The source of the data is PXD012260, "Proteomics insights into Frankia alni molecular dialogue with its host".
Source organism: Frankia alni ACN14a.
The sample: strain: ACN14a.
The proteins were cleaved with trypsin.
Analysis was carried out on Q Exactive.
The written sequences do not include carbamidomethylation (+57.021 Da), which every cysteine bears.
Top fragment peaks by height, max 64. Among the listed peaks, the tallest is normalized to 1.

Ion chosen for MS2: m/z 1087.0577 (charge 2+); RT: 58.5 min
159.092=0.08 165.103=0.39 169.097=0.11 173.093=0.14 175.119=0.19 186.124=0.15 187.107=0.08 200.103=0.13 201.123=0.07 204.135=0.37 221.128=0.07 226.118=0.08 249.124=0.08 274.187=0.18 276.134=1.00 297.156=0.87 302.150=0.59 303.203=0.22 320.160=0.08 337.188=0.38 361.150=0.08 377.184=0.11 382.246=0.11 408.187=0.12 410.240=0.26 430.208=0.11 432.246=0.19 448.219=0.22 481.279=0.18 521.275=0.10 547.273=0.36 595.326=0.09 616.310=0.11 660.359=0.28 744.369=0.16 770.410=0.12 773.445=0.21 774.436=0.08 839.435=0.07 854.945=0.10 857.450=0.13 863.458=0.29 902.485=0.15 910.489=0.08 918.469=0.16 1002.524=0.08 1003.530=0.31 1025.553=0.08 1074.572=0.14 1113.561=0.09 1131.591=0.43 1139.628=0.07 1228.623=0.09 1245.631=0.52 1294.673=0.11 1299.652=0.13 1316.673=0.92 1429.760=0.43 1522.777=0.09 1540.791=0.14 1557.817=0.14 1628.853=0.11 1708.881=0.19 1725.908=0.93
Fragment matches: int. PA at 169.097 | b2 at 173.093 | y2-H2O at 186.124 | y2-NH3 at 187.107 | int. AQ at 200.103 | y2 at 204.135 | int. TF-CO at 221.128 | int. QP at 226.118 | int. TF at 249.124 | int. FQ at 276.134 | int. QPA at 297.156 | b3-H2O at 302.150 | y3 at 303.203 | b3 at 320.160 | int. TFQ at 377.184 | int. PAQI at 410.240 | b4-H2O at 430.208 | y4 at 432.246 | b4 at 448.219 | int. PAQIA at 481.279 | y5 at 547.273 | int. PAQIAN at 595.326 | b6 at 616.310 | y6 at 660.359 | b7 at 744.369 | y15-H2O(2+) at 770.410 | y7 at 773.445 | b8-H2O at 839.435 | y17-NH3(2+) at 854.945 | b8 at 857.450 | y17(2+) at 863.458 | y8 at 902.485 | b9-H2O at 910.489 | y9 at 1003.530 | y10 at 1074.572 | y11 at 1131.591 | y12 at 1245.631 | y13-NH3 at 1299.652 | y13 at 1316.673 | y14 at 1429.760 | y15-NH3 at 1540.791 | y15 at 1557.817 | y16 at 1628.853 | y17-NH3 at 1708.881 | y17 at 1725.908
Sequence: ATFQPAQIANGATELLDEVGK
Match confidence: 99%
Elemental formula: C95H153N25O33 | Precursor error: -2.5 ppm | Matched intensity: 82% | From protein: Lipoprotein (FRAAL1402, Q0RQW2) | Location: 198-218 | Species: Frankia alni | Precursor neutral mass: 2172.101 Da | Residues whose order the peaks leave open: A1-T2, G20-K21